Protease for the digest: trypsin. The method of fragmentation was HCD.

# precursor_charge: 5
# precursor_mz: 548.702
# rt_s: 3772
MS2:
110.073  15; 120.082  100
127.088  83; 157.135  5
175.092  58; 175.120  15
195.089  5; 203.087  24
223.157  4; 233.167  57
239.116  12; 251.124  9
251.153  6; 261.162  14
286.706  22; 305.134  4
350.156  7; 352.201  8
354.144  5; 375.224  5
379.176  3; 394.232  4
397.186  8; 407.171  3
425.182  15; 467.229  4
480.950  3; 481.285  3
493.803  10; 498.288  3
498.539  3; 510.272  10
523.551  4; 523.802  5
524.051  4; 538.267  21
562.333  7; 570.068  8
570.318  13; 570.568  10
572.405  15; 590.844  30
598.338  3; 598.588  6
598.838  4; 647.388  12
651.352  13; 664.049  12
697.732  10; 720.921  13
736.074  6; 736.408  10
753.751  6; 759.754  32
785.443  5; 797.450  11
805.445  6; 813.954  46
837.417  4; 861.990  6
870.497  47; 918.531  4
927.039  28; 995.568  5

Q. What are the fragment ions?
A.
m/z 175.120: y1
m/z 572.405: y4
m/z 286.706: y4^2
m/z 493.803: y7^2
m/z 562.333: y8^2
m/z 375.224: y8^3
m/z 590.844: y9^2
m/z 394.232: y9^3
m/z 647.388: y10^2
m/z 720.921: y11^2
m/z 480.950: y11^3
m/z 785.443: y12^2
m/z 813.954: y13^2
m/z 870.497: y14^2
m/z 927.039: y15^2
m/z 995.568: y16^2
m/z 664.049: y16^3
m/z 697.732: y17^3
m/z 736.074: y18^3
m/z 759.754: y19^3
m/z 797.450: y20^3
m/z 203.087: b2
m/z 350.156: b3
m/z 805.445: y13-NH3^2
m/z 861.990: y14-NH3^2
m/z 918.531: y15-NH3^2
m/z 175.092: a2
m/z 195.089: internal-GH
m/z 223.157: internal-HL-CO
m/z 233.167: internal-FL-CO
m/z 239.116: internal-TH
m/z 251.153: internal-HL
m/z 261.162: internal-FL
m/z 352.201: internal-THL
m/z 354.144: internal-DTH
m/z 425.182: internal-ADTH
m/z 467.229: internal-DTHL
m/z 110.073: imm H
m/z 120.082: imm F
m/z 481.285: y11^3 iso1
m/z 736.408: y18^3 iso1

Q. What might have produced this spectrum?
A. AMFLADTHLLGEFLGHWLDKLRR
Match probability: 99%

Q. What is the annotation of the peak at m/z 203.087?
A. The peak at m/z 203.087 is assigned to b2, which represents the first 2 residues (AM), charge 1+.

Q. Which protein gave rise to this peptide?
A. Metallophosphoesterase 1 (MPPE1, Q53F39), residues 72 to 94.